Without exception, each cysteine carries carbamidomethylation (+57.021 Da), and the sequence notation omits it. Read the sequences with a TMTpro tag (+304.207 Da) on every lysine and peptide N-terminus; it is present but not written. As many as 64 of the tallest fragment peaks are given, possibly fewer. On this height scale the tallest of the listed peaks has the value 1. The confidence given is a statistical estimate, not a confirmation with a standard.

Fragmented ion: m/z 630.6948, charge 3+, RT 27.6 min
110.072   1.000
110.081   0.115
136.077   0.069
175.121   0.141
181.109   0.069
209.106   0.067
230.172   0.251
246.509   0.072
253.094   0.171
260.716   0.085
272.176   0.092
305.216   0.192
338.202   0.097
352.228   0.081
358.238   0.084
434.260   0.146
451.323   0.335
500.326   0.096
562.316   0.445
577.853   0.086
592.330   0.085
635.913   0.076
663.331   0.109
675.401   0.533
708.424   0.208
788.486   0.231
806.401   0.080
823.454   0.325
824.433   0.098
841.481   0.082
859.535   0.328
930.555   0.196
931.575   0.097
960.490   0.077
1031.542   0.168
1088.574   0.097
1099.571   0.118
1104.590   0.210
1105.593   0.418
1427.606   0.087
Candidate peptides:
- EQLLAAHDEQK	99%
Chemical formula: C70[13C]14H138N18[15N]4O26
Calculated mass: 1889.0504 Da
Bonds covered: 9 of 10
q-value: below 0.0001
Order taken from the database: E9-Q10
Ions assigned:
ion	m/z
imm H	110.072
b3	675.401
b2	562.316
y1	451.323
b5	859.535
y4	823.454
b4	788.486
y3	708.424
b6	930.555
tag ion	305.216
internal-HD	253.094
y6	1031.542
b1	434.260
y5	960.490
internal-AH-CO	181.109
internal-AH	209.106

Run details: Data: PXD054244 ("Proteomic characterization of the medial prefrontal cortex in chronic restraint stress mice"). Species: Mus musculus. Sample details: material: medial prefrontal cortex. Proteolytic enzyme: trypsin. For these measurements the instrument was Orbitrap Fusion Lumos.